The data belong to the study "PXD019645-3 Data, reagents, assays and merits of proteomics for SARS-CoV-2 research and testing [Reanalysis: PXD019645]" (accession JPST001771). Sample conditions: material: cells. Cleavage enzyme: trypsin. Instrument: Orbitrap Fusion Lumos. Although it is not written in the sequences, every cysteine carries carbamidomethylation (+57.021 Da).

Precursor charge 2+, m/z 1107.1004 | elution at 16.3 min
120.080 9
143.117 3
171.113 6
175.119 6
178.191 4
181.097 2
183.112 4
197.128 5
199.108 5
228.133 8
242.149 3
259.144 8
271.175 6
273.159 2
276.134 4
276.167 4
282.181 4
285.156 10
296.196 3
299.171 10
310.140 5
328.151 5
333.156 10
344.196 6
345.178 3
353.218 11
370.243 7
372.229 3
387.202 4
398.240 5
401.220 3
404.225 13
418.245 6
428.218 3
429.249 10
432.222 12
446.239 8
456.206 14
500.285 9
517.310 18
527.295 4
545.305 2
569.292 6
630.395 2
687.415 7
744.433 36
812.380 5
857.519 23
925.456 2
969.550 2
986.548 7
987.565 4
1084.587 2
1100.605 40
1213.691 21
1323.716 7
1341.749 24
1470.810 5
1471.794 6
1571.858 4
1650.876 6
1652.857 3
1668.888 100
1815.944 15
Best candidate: VGIGAFPTEQINEIGGLLQTR (very strong, 99%)
Mods: none | Molecular formula: C98H161N27O31 | Calculated monoisotopic mass: 2212.1852 Da | Precursor error: +0.5 ppm | Intensity explained: 72% | Cleavages seen: 13 of 20 | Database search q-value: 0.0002 | Observed mass: 2212.186 Da | Residues the ladder does not order: V1-A5, P7-E9, N12-E13
Fragment annotation:
immonium F	120.08
int GI-CO	143.12
int GI	171.11
y(1)	175.12
int PT-H2O	181.10
int PT	199.11
int IN	228.13
int QI	242.15
int GAF	276.13
y(2)	276.17
int GIGA	299.17
int PTE-H2O	310.14
int PTE	328.15
a(5)	370.24
y(3)-NH3	387.20
b(5)	398.24
y(3)	404.23
int PTEQ	456.21
y(4)-NH3	500.29
y(4)	517.31
b(6)-H2O	527.30
b(6)	545.31
int PTEQI	569.29
y(5)	630.40
y(6)	687.42
y(7)	744.43
y(8)	857.52
y(10)	1100.61
y(11)	1213.69
y(12)	1341.75
y(15)-H2O	1650.88
y(15)	1668.89
y(16)	1815.94